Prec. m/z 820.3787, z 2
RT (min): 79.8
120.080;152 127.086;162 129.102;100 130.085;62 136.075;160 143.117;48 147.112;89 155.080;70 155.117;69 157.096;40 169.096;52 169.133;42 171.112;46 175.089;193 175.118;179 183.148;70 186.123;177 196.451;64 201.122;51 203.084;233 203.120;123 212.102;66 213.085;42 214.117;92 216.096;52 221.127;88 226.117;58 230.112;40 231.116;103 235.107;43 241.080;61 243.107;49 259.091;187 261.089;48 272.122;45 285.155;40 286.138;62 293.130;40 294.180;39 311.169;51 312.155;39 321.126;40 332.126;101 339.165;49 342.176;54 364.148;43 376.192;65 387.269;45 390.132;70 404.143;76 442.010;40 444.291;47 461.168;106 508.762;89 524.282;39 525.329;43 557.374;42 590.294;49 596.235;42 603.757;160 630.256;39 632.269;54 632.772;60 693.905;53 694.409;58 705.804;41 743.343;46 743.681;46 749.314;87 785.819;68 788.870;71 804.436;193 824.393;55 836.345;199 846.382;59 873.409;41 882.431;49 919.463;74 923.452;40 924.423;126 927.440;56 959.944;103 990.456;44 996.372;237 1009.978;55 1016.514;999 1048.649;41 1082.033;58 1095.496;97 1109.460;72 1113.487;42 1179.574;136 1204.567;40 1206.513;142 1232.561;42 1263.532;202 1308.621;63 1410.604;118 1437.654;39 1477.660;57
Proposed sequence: AMEEYPDSC[Carbamidomethyl]AVLVR
Match probability: 99%
Other possibilities: none
Modified residues: carbamidomethylation on C9
Elemental formula: C69H110N18O24S2
Share of listed intensity explained: 32%
Backbone bonds with an ion: 9 of 13
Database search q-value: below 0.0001
Protein: Methylthioribulose-1-phosphate dehydratase (APIP, A0A671Y837)
Location: 185-198
Species: Sparus aurata
Peak assignments: y1 175.118 | y3 387.269 | y5 557.374 | y7 804.436 | y8 919.463 | y9 1016.514 | y9(2+) 508.762 | y10 1179.574 | y10(2+) 590.294 | y11 1308.621 | y12 1437.654 | b2 203.084 | b3 332.126 | b4 461.168 | a2 175.089 | int(MEE) 390.132 | int(PDSC[Carbamidomethyl]AV) 630.256 | immonium Y 136.075

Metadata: Sample from Sparus aurata. Recorded for this sample: material: skin mucus; treatment: hypoxia. Proteolysis was carried out with trypsin. Recorded on Q Exactive.